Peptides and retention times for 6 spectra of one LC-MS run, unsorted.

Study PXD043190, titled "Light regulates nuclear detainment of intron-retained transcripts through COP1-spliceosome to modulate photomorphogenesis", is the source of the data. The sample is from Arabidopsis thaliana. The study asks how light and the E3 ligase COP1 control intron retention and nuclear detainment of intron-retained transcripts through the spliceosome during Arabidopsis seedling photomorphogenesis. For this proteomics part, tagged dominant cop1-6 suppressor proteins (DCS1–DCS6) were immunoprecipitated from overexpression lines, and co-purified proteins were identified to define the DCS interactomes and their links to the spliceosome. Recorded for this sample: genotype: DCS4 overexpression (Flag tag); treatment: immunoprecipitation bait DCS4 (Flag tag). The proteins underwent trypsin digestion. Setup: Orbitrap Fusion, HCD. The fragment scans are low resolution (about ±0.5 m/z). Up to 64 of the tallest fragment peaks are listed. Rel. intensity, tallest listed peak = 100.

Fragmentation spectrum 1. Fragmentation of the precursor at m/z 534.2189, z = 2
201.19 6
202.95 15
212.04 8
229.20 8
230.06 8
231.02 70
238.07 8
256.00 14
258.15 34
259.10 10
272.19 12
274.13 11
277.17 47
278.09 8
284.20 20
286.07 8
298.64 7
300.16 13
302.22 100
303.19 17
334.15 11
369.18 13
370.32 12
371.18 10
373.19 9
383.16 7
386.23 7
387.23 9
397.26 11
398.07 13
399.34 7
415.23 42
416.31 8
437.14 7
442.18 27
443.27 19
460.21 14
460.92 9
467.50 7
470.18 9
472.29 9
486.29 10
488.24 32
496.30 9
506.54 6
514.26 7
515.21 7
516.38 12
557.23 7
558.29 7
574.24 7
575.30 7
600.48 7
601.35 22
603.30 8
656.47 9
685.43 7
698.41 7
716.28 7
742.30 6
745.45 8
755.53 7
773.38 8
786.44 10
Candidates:
1. DDAWLDGEF (confidence 98%)
Marked peaks: 231.02 b2, 274.13 a3, 277.17 y2-H2O, 284.20 b3-H2O, 302.22 b3, 334.15 y3-H2O, 470.18 b4-H2O, 488.24 b4, 601.35 b5, 698.41 b6-H2O, 716.28 b6, 773.38 b7
Retention time: 68.7 min

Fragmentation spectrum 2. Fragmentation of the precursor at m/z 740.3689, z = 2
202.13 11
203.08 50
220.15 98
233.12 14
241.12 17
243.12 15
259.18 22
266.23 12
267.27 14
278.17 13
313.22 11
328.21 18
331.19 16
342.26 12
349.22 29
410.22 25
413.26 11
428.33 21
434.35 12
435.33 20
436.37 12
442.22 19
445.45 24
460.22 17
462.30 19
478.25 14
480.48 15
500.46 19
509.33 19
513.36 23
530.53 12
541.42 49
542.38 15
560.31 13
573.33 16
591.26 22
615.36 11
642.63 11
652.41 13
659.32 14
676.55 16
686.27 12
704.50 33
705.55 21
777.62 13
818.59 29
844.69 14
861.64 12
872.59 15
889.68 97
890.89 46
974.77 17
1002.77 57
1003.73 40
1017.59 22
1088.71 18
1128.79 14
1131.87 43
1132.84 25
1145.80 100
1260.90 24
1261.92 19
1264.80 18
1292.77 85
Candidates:
1. KADLLYNAIEESN (confidence 99%)
Marked peaks: 202.13 y2-H2O, 220.15 y2, 331.19 y3-H2O, 349.22 y3, 428.33 b4, 460.22 y4-H2O, 478.25 y4, 513.36 a5, 541.42 b5, 542.38 b5 isotope, 573.33 y5-H2O, 591.26 y5, 704.50 b6, 818.59 b7, 872.59 b8-NH3, 889.68 b8, 1002.77 b9, 1003.73 b9 isotope, 1131.87 b10, 1132.84 b10 isotope, 1260.90 b11, 1261.92 b11 isotope
Retention time: 49.8 min

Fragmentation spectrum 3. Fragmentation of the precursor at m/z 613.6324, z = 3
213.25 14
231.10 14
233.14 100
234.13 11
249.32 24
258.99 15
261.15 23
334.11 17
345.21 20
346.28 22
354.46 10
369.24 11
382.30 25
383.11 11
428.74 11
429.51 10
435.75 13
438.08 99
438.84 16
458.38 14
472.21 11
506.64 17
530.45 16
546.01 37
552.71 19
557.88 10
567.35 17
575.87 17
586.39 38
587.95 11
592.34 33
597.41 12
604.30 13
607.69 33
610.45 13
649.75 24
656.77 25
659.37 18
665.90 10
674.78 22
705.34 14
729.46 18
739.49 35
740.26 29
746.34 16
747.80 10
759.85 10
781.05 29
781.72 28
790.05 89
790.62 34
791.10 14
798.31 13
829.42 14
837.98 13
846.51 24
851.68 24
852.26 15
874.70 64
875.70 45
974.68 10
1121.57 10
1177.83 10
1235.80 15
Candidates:
1. M[+15.9949]LTEEETDPYRIPTK (confidence 99%)
Marked peaks: 231.10 y2-NH3, 233.14 a2, 261.15 b2, 334.11 a3, 345.21 y3, 438.08 y7++, 458.38 y4, 546.01 y9++, 597.41 y5-NH3, 604.30 b10-H2O++, 607.69 parent-H2O+++, 610.45 y10++, 674.78 y11++, 739.49 y12++, 747.80 b12++, 790.05 y13++, 846.51 y14++, 874.70 y7, 875.70 y7 isotope
Retention time: 38.8 min

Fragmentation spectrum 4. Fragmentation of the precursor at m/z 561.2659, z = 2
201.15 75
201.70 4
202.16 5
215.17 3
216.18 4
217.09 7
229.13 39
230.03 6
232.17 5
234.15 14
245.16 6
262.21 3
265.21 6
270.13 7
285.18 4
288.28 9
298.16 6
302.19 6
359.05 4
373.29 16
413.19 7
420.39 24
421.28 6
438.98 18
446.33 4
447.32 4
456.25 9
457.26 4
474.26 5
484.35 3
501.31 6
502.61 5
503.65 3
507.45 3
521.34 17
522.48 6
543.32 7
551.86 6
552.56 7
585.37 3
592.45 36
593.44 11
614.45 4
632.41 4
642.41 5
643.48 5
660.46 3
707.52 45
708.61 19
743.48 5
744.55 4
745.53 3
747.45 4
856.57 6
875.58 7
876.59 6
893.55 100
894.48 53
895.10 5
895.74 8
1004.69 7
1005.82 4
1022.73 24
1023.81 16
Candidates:
1. VEWDATWSK (confidence 99%)
Marked peaks: 201.15 a2, 216.18 y2-H2O, 229.13 b2, 234.15 y2, 420.39 y3, 421.28 y3 isotope, 521.34 y4, 522.48 y4 isotope, 592.45 y5, 593.44 y5 isotope, 707.52 y6, 708.61 y6 isotope, 875.58 y7-H2O, 893.55 y7, 894.48 y7 isotope, 1004.69 y8-H2O, 1005.82 y8-H2O isotope, 1022.73 y8, 1023.81 y8 isotope
Retention time: 46.4 min

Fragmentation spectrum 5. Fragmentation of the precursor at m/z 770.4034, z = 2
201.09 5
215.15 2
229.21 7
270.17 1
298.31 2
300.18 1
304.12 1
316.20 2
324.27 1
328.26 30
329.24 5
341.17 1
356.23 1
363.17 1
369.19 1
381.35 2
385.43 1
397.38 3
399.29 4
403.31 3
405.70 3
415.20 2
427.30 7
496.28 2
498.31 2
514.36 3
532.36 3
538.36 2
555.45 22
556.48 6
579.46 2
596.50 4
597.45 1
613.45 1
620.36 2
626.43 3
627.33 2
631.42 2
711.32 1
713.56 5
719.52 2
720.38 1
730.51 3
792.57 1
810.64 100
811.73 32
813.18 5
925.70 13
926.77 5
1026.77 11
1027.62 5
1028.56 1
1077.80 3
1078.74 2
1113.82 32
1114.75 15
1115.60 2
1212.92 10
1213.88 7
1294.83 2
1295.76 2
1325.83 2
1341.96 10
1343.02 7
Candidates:
1. VVEVSTDPSAPSRPV (confidence 99%)
Marked peaks: 215.15 y2, 328.26 b3, 399.29 a4, 427.30 b4, 496.28 b5-H2O, 514.36 b5, 538.36 y5-NH3, 555.45 y5, 556.48 y5 isotope, 626.43 y6, 627.33 y6 isotope, 713.56 y7, 730.51 b7, 810.64 y8, 811.73 y8 isotope, 925.70 y9, 926.77 y9 isotope, 1026.77 y10, 1027.62 y10 isotope, 1113.82 y11, 1114.75 y11 isotope, 1212.92 y12, 1213.88 y12 isotope, 1341.96 y13, 1343.02 y13 isotope
Retention time: 37.5 min

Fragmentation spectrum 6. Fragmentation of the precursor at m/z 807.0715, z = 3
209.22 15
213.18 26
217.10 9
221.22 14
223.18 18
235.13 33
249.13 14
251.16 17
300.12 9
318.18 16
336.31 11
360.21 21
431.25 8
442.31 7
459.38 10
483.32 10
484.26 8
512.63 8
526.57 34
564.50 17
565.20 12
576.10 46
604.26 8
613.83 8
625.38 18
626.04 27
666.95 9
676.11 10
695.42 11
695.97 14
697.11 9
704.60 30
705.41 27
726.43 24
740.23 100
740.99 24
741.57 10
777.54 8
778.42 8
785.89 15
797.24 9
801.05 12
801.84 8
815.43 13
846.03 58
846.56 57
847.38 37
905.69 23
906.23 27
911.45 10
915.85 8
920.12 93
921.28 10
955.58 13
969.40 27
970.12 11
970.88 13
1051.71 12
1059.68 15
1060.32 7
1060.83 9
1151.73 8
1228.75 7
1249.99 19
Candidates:
1. HLIAAGHDVHVVTGAPDFVFTSE (confidence 99%)
Marked peaks: 217.10 y2-H2O, 223.18 a2, 235.13 y2, 251.16 b2, 318.18 y3-H2O, 336.31 y3 or a3, 483.32 y4, 526.57 b10++, 576.10 b11++, 625.38 b12++, 666.95 b13-H2O++, 676.11 b13++, 695.42 b14-H2O++ or b20+++, 704.60 b14++, 740.23 b15++, 815.43 b8, 846.03 b17++, 969.40 b19++, 1051.71 b10
Retention time: 55.3 min